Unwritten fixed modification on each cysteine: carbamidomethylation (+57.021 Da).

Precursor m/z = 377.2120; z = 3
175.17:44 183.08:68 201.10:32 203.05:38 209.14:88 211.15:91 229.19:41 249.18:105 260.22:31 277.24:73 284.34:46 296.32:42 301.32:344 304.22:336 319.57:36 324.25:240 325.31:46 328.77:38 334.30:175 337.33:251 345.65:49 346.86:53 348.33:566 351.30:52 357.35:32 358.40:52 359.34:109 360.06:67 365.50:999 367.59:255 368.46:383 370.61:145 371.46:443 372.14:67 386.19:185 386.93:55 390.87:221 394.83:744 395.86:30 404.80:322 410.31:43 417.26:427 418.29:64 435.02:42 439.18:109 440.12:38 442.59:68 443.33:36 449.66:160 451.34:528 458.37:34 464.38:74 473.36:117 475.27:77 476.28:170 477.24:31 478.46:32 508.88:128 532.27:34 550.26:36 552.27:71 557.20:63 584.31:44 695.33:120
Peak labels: 175.17 [y1], 201.10 [a2], 209.14 [y3^2+], 211.15 [b2-H2O], 301.32 [y7^3+], 304.22 [y2], 324.25 [b3-H2O], 334.30 [y8^3+], 337.33 [y5^2+], 348.33 [b6-H2O^2+], 371.46 [precursor-H2O^3+], 394.83 [y6^2+], 404.80 [b7-H2O^2+], 417.26 [y3], 418.29 [y3 M+1], 439.18 [b4-H2O], 440.12 [b4-H2O M+1], 451.34 [y7^2+], 695.33 [b6-H2O]
Candidates:
* EVLDKQIER, 0.99
Modified residues: none
Chemical formula: C48H84N14O17
Precursor error: +0.3 ppm
Share of listed intensity explained: 52%
Bonds covered: 7 of 8
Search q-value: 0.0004
Protein's organism: Magallana gigas

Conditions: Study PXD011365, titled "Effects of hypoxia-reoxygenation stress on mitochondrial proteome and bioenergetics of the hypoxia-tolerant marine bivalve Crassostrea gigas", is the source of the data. The biological source of the sample is Magallana gigas. The sample: material: gill mitochondria; extract: phosphoprotein-enriched mitochondrial proteins. Enzyme: trypsin. Fragment masses are of low resolution, good to about 0.5 m/z.